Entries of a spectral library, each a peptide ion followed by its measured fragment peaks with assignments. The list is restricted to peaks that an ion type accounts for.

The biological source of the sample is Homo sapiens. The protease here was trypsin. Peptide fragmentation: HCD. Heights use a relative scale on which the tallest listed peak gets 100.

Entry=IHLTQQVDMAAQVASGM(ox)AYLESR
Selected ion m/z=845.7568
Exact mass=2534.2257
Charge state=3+
110.072(6%) "immonium H"
200.104(20%) "int. AQ"
247.076(9%) "int. DM"
251.152(22%) "b2"
262.152(52%) "y2"
271.143(13%) "int. AAQ"
299.171(8%) "int. AQV"
364.236(22%) "b3"
391.196(22%) "y3"
504.280(52%) "y4"
604.812(14%) "b11++"
667.347(45%) "y5"
721.407(17%) "b6"
738.381(69%) "y6"
820.473(22%) "b7"
878.441(21%) "y8-CH4SO"
926.448(53%) "b18-NH3++"
935.496(58%) "b8"
942.440(35%) "y8"
965.474(53%) "y9-CH4SO"
1029.464(70%) "y9"
1066.545(18%) "b9"
1100.511(100%) "y10"
1137.580(17%) "b10"
1208.624(23%) "b11"
1336.679(19%) "b12"
//
Probability: 0.99

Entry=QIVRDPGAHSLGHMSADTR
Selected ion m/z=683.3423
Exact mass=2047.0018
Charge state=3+
101.072(4%) "a1"
104.054(1%) "immonium M"
110.072(49%) "immonium H"
112.087(1%) "immonium R-NH3"
129.066(2%) "int. GA"
167.093(2%) "int. GH-CO"
175.119(7%) "y1"
195.088(1%) "int. GH"
214.155(2%) "a2"
276.167(100%) "y2"
363.178(2%) "int. PGAH"
409.185(1%) "y7++"
531.280(4%) "b10++"
537.755(2%) "y10++"
549.264(11%) "y5"
563.295(2%) "int. PGAHSL"
594.337(3%) "b5-H2O"
595.321(2%) "b5-NH3"
606.285(2%) "y11++"
612.348(72%) "b5"
680.304(11%) "y6"
710.328(2%) "y14-NH3++"
718.840(16%) "y14++"
817.361(8%) "y7"
837.460(16%) "b8"
874.385(26%) "y8"
877.925(2%) "b17-H2O++"
878.422(7%) "b17-NH3++"
886.928(10%) "b17++"
887.432(13%) "b17++ iso1"
974.520(6%) "b9"
987.469(7%) "y9"
1074.500(14%) "y10"
1231.655(5%) "b12"
//
Probability: 0.99

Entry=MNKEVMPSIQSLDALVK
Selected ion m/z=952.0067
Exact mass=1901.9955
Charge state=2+
129.103(33%) "y1-H2O"
147.113(11%) "y1"
201.123(5%) "int. SI"
229.119(6%) "int. EV"
240.135(4%) "int. KE-H2O"
242.150(4%) "int. IQ"
243.146(12%) "int. NK"
246.091(12%) "b2"
246.181(19%) "y2"
258.146(13%) "int. KE"
339.204(4%) "int. KEV-H2O"
356.176(4%) "b3-H2O"
357.159(6%) "b3-NH3"
357.214(4%) "int. KEV"
359.267(4%) "y3"
360.159(4%) "int. EVM"
374.188(13%) "b3"
426.238(18%) "int. PSIQ"
430.304(22%) "y4"
485.219(24%) "b4-H2O"
486.207(12%) "b4-NH3"
488.256(14%) "int. KEVM"
503.230(45%) "b4"
545.329(5%) "y5"
584.289(6%) "b5-H2O"
585.278(5%) "b5-NH3"
602.299(26%) "b5"
658.424(4%) "y6"
715.338(12%) "b6-H2O"
716.315(5%) "b6-NH3"
733.345(21%) "b6"
745.445(17%) "y7"
856.479(5%) "y8-NH3"
873.512(6%) "y8"
1170.678(100%) "y11"
1301.721(25%) "y12"
1400.769(18%) "y13"
1529.812(8%) "y14"
1530.828(10%) "y14 iso1"
//
Probability: 0.99

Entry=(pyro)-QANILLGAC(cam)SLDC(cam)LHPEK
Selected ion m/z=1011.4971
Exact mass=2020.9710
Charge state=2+
147.113(5%) "y1"
297.120(26%) "b3"
373.208(27%) "y3"
382.208(62%) "a4"
410.204(100%) "b4"
510.268(4%) "y4"
523.290(38%) "b5"
636.376(5%) "b6"
693.395(5%) "b7"
898.411(4%) "y7"
1258.570(20%) "y10"
1329.591(12%) "y11"
1386.625(50%) "y12"
1499.683(22%) "y13"
1612.812(5%) "y14"
//
Probability: 0.99

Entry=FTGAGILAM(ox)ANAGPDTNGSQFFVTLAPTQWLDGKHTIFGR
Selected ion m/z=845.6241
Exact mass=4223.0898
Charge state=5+
120.081(33%) "immonium F"
186.088(5%) "int. AN"
213.087(4%) "int. PD"
221.129(11%) "a2"
249.123(9%) "b2"
288.134(6%) "b3-H2O"
332.163(5%) "int. LAM(ox)"
333.125(4%) "int. M(ox)AN"
349.188(5%) "a4"
377.182(6%) "b4"
379.210(7%) "y3"
404.160(6%) "int. AM(ox)AN"
458.262(5%) "y8++"
519.296(10%) "a6"
529.278(24%) "b6-H2O"
547.290(22%) "b6"
552.627(8%) "y14+++"
576.309(4%) "y15+++"
593.344(5%) "y5"
642.362(14%) "b7-H2O"
660.375(8%) "b7"
713.398(9%) "b8-H2O"
730.400(12%) "y6"
731.409(12%) "b8"
741.362(5%) "int. PTQWLD"
819.438(7%) "y14-H2O++"
828.438(100%) "y14++"
854.955(5%) "y15-H2O++"
860.433(5%) "b9-H2O"
863.957(61%) "y15++"
878.447(6%) "b9"
915.518(13%) "y8"
920.499(26%) "y16++"
971.022(49%) "y17++"
1011.849(20%) "y27+++"
1020.559(26%) "y18++"
1030.546(4%) "y9"
1030.856(12%) "y28+++"
1063.526(5%) "b11"
1094.092(14%) "y19++"
1116.552(4%) "b12-H2O"
1134.560(7%) "b12"
1167.627(9%) "y20++"
1174.566(5%) "b13-NH3"
1191.584(6%) "b13"
//
Probability: 0.99